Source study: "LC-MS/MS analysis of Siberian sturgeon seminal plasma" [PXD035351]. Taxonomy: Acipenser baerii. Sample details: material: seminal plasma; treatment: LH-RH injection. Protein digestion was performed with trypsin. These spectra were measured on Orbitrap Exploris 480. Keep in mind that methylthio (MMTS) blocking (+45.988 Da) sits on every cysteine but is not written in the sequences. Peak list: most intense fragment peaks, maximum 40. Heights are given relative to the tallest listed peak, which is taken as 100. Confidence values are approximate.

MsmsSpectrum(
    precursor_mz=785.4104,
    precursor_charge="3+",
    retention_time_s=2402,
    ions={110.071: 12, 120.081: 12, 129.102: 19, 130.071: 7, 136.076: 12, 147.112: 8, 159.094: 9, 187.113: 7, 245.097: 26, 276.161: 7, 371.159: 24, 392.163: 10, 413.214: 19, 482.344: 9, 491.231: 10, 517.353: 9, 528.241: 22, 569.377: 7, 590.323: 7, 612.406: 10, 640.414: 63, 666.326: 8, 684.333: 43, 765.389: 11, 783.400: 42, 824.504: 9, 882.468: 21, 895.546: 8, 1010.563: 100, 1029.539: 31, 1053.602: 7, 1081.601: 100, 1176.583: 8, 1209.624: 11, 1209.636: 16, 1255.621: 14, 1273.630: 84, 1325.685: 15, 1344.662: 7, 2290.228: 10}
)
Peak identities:
147.112 y1 +K
413.214 y3 +HE
528.241 y4 +N[Deamidated]
684.333 y6 +GV
783.400 y7 +V
882.468 y8 +V
1029.539 y9 +F
1176.583 y10 +M[Oxidation]
1273.630 y11 +P
1344.662 y12 +A
482.344 b4
569.377 b5 +S
640.414 b6 +A
824.504 b8 +PS
895.546 b9 +A
1010.563 b10 +D
1081.601 b11 +A
1325.685 b13 +PM[Oxidation]
129.102 y1-H2O
666.326 y6-H2O
765.389 y7-H2O
1209.624 y11-CH4SO
1255.621 y11-H2O
120.081 b2-NH3(2+)
1053.602 a11
245.097 int PM[Oxidation]
371.159 int PSAD
392.163 int PM[Oxidation]F
491.231 int PM[Oxidation]FV
110.071 immonium H
Peptide call: RVIISAPSADAPM[Oxidation]FVVGVN[Deamidated]HEK, medium / RVIISAPSADAP[Oxidation]MFVVGVN[Deamidated]HEK, very low
Positional isomers that this scan does not fully resolve.
Observed mass: 2353.209 Da